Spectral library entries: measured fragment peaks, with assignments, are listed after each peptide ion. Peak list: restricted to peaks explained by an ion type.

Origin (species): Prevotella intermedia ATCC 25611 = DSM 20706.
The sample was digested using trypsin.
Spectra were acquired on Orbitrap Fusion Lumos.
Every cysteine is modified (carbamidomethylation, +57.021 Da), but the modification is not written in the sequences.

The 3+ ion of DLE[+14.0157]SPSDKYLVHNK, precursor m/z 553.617
110.071 = 9 (Imm-H)
129.102 = 36 (y1-H2O)
136.075 = 17 (Imm-Y)
147.113 = 10 (y1)
185.092 = 7 (internal SP)
201.123 = 100 (a2)
229.118 = 14 (b2)
231.097 = 7 (internal E[+14.0157]S)
261.156 = 16 (y2)
372.176 = 6 (b3)
398.215 = 13 (y3)
497.283 = 11 (y4)
600.823 = 51 (y10^2+)
610.366 = 9 (y5)
635.337 = 7 (y11-H2O^2+)
644.338 = 38 (y11^2+)
706.864 = 17 (y12-H2O^2+)
715.868 = 31 (y12^2+)
773.432 = 11 (y6)
901.525 = 6 (y7)
1103.584 = 8 (y9)
1200.638 = 9 (y10)
Assignment confidence: 90%